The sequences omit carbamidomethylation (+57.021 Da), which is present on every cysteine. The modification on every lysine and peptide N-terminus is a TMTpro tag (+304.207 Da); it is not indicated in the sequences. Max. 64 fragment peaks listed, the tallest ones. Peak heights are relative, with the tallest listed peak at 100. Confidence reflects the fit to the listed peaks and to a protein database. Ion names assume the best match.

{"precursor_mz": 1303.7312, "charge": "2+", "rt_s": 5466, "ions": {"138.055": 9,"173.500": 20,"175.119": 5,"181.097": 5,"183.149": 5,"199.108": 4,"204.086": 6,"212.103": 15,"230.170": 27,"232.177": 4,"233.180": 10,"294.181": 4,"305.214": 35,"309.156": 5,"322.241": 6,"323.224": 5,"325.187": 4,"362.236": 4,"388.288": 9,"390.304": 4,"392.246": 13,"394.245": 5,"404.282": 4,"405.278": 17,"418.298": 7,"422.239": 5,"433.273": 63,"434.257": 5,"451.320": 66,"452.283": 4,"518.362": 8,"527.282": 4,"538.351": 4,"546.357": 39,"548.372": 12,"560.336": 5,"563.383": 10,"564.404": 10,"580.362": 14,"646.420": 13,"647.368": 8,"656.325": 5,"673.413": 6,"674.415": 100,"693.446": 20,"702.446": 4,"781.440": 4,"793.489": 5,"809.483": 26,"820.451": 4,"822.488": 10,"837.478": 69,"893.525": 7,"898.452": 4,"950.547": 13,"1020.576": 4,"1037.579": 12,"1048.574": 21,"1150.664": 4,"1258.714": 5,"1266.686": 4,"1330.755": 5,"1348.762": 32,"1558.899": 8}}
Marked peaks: 181.097 (int PT-H2O) | 199.108 (int PT) | 212.103 (int PN) | 305.214 (cleaved tag) | 309.156 (int PNP) | 325.187 (int NPL) | 405.278 (a1) | 422.239 (int PNPL) | 433.273 (b1) | 451.320 (y1) | 518.362 (a2) | 527.282 (int PTLSGA) | 546.357 (b2) | 580.362 (y2) | 646.420 (a3) | 674.415 (b3) | 693.446 (y3) | 809.483 (a4) | 820.451 (b4-NH3) | 822.488 (y4) | 837.478 (b4) | 893.525 (y5) | 950.547 (y6) | 1020.576 (a6) | 1037.579 (y7) | 1048.574 (b6) | 1150.664 (y8) | 1258.714 (b8) | 1330.755 (y10-H2O) | 1348.762 (y10) | 1558.899 (y12)
Likeliest peptide: QLQYPNPLPTLSGAELEK
Posterior probability: 99%
PTMs: only the fixed ones | Calculated mass: 2605.4612 Da | Precursor mass error: -5.1 ppm | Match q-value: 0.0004 | Measured neutral mass: 2605.448 Da | Residues the ladder does not order: P5-N6, P7-L8, P9-T10

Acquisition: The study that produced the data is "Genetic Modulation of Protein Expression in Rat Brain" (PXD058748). Organism: Rattus norvegicus. Brain proteomes of two parental rat strains and 29 HXB/BXH recombinant inbred strains were profiled by TMT-based proteomics to map genetic regulation of protein expression. Runs are fractions of pooled TMT-labelled samples, so individual strains are mixed within each run. Sample details: material: whole brain. Digested with trypsin. Recorded with HCD fragmentation (instrument: Orbitrap Fusion).